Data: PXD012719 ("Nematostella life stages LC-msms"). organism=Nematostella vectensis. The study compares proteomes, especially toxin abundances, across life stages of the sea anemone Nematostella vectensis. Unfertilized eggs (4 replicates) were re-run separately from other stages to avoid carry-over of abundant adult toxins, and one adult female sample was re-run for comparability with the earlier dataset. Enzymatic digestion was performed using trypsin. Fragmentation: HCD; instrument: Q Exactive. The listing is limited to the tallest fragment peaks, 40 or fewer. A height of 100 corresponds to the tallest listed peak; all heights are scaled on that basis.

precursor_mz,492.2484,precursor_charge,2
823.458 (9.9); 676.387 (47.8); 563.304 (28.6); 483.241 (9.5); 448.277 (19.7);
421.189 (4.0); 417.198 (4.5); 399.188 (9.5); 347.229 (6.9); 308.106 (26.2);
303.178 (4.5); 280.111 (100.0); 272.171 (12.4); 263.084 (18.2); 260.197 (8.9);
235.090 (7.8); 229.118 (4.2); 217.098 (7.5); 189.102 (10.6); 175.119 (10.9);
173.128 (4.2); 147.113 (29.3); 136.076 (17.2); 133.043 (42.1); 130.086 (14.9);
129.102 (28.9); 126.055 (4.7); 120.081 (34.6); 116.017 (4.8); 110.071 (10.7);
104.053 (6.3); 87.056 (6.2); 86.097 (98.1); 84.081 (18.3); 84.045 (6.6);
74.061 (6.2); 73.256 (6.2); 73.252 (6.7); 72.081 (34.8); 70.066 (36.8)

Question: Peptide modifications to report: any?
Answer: Yes. Modification entry: carbamidomethylation on C1.

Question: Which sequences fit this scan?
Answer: C(+57.02)FIDTSIK
Reliability: 99%
Could also be: -

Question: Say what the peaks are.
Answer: immonium T = 74.061, immonium K-17 = 84.081, immonium L/I = 86.097, immonium F = 120.081, y1-18 = 129.102, y1-17 = 130.086, a1 = 133.043, y1 = 147.113, internal-ID = 229.118, y2 = 260.197, a2 = 280.111, b2 = 308.106, y3 = 347.229, internal-IDTS = 417.198, b3 = 421.189, y4 = 448.277, p-18^2+ = 483.241, y5 = 563.304, y6 = 676.387, y7 = 823.458

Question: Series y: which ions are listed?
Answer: y1, y2, y3, y4, y5, y6 and y7.